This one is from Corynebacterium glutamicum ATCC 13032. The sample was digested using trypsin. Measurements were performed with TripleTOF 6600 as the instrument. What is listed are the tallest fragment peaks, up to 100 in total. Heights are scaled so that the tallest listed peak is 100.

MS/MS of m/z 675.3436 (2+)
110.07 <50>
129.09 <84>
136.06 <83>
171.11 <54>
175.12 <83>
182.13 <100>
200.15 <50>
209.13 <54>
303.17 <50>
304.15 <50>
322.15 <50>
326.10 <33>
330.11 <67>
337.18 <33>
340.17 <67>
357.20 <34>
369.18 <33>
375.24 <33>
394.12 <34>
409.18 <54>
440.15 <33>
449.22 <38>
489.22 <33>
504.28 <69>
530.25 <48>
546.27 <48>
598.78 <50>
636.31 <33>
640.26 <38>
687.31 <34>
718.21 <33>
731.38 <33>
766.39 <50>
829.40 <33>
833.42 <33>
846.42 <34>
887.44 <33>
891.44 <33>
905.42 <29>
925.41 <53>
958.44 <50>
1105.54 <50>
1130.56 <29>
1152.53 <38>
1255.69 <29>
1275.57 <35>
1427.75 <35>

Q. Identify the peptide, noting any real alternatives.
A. QVAERFDELSR (0.99)

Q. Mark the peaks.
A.
175.12,y1
375.24,y3
504.28,y4
731.38,b6
766.39,y6
846.42,b7
958.44,b8-NH3
1105.54,y9-NH3